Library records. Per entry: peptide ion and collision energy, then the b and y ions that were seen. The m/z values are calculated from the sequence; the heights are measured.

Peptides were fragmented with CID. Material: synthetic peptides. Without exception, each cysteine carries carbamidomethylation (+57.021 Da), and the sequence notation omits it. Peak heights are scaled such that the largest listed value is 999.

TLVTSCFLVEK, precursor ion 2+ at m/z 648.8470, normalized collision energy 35
215.1390 290 b2
276.1554 100 y2
314.2074 220 b3
375.2238 220 y3
415.2551 110 b4
441.7231 10 y7++
488.3079 100 y4
492.2469 10 y8++
502.2871 50 b5
541.7812 440 y9++
598.3232 40 y10++
635.3763 80 y5
662.3178 20 b6
795.4069 190 y6
809.3862 30 b7
882.4390 360 y7
922.4703 150 b8
983.4866 999 y8
1021.5387 150 b9
1082.5551 949 y9
1150.5813 70 b10

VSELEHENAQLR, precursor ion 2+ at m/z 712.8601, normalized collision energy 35
288.2030 50 y2
316.1503 50 b3
416.2616 110 y3
429.2344 40 b4
434.2252 230 y7++
469.7143 10 b8++
487.2987 130 y4
498.7465 50 y8++
555.2885 330 y9++
558.2770 60 b5
601.3416 400 y5
619.8098 240 y10++
663.3259 440 y11++
695.3359 330 b6
730.3842 539 y6
824.3785 180 b7
867.4431 999 y7
938.4214 60 b8
996.4857 440 y8
1009.4585 70 b9
1109.5698 100 y9
1137.5171 80 b10
1238.6124 30 y10
1250.6012 90 b11

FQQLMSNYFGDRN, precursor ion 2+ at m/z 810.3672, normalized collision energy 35
276.1343 87 b2
404.1928 434 b3
443.1961 43 y7++
461.2103 478 y4
517.2769 261 b4
608.2787 434 y5
648.3174 217 b5
672.8037 87 y11++
735.3494 434 b6
736.8330 304 y12++
744.3405 999 b12++
771.3420 434 y6
849.3923 43 b7
885.3849 261 y7
972.4170 869 y8
1012.4557 174 b8
1103.4575 695 y9
1159.5240 130 b9
1216.5455 391 b10
1331.5725 87 b11
1344.6001 348 y11

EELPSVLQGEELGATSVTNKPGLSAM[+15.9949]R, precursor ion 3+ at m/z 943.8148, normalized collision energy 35
372.1765 31 b3
638.8375 16 y12++
655.3297 47 b6
747.3818 31 y7
753.3907 47 y15++
768.4138 31 b7
874.4540 31 y17++
896.4724 16 b8
967.4860 328 y19++
1031.5153 359 y20++
1088.0574 921 y21++
1090.5674 31 y10
1137.5916 140 y22++
1181.1075 94 y23++
1229.6339 999 y24++
1286.1760 62 y25++

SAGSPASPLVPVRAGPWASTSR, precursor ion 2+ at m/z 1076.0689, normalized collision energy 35
450.2307 62 y4
471.2198 62 b6
521.2678 94 y5
558.2518 62 b7
594.3176 62 y11++
642.8440 62 y12++
655.3046 31 b8
692.3782 187 y13++
707.3471 31 y6
748.9202 62 y14++
768.3887 62 b9
797.4467 749 y15++
804.3999 187 y7
840.9626 312 y16++
851.4572 62 b18++
861.4213 406 y8
867.4570 187 b10
876.4812 62 y17++
894.9732 62 b19++
925.0076 999 y18++
932.4584 468 y9
945.4971 62 b20++
968.5236 281 y19++
989.0131 62 b21++
997.0343 687 y20++
1032.5529 312 y21++
1219.6793 281 b13
1284.6808 219 y12
1290.7164 156 b14
1347.7379 156 b15
1383.7491 62 y13
1593.8860 62 y15
1630.8700 62 b17
1701.9071 62 b18
1788.9391 94 b19
1977.0188 219 b21

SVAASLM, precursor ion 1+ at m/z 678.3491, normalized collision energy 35
258.1448 42 b3
263.1424 28 y2
329.1819 111 b4
350.1744 42 y3
416.2140 194 b5
421.2115 83 y4
492.2487 264 y5
529.2980 999 b6
591.3171 28 y6

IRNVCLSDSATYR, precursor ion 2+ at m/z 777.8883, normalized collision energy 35
270.1924 20 b2
338.1823 30 y2
384.2354 40 b3
400.1827 10 y7++
422.2289 20 b7++
439.2299 50 y3
483.3038 20 b4
510.2671 30 y4
523.2584 20 b9++
536.7401 10 y9++
597.2991 999 y5
609.3008 20 b11++
643.3344 30 b5
712.3260 90 y6
721.3463 30 y12++
756.4185 130 b6
799.3581 130 y7
843.4506 20 b7
912.4421 90 y8
958.4775 999 b8
1045.5095 40 b9
1072.4728 120 y9
1116.5466 70 b10
1171.5413 80 y10
1217.5942 40 b11
1285.5841 150 y11
1380.6576 100 b12

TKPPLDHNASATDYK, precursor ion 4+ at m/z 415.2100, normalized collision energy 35
147.1128 14 y1
212.6314 71 b4++
213.1052 43 y3++
230.1499 200 b2
263.6290 228 y4++
269.1734 100 b5++
299.1476 71 y5++
301.8276 57 b8+++
310.1761 742 y2
325.5067 271 b9+++
326.6869 71 b6++
327.2027 29 b3
342.6636 29 y6++
354.5173 314 b10+++
374.5001 14 y10+++
378.1821 57 y7++
395.2163 43 b7++
424.2554 29 b4
425.2031 171 y3
435.2036 29 y8++
444.5457 999 y12+++
450.2213 285 b13+++
452.2378 143 b8++
476.8966 128 y13+++
487.7563 357 b9++
504.5757 43 b14+++
519.5950 29 y14+++
526.2507 357 y4
531.2723 385 b10++
537.3395 43 b5
561.2465 243 y10++
566.7909 614 b11++
597.2878 243 y5
617.7886 71 y11++
652.3665 14 b6
666.3149 114 y12++
674.8282 14 b13++
684.3199 86 y6

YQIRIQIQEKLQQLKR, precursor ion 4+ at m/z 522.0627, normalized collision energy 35
292.1292 50 b2
393.2532 20 y6++
401.7321 20 b6++
457.3007 20 y7++
458.2742 10 b7++
561.3143 150 b4
585.8513 30 y9++
586.8248 20 b9++
598.7073 999 y14+++
642.3933 350 y10++
672.4152 10 y5
762.9647 10 y12++
785.4992 10 y6
802.4570 20 b6

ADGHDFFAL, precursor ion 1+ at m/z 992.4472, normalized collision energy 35
381.1517 20 b4
496.1786 80 b5
643.2471 260 b6
749.3617 20 y6
790.3155 859 b7
806.3832 210 y7
861.3526 999 b8

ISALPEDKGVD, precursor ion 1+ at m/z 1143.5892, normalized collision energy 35
418.2296 110 y4
482.2973 10 b5
533.2566 120 y5
611.3399 20 b6
726.3668 60 b7
759.3519 969 y7
854.4618 180 b8
872.4360 140 y8
911.4833 240 b9
943.4731 80 y9
1010.5517 999 b10
1030.5051 20 y10

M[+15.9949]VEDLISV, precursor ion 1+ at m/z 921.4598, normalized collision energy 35
376.1537 50 b3
491.1806 100 b4
604.2647 430 b5
675.3560 20 y6
717.3488 999 b6
804.3808 340 b7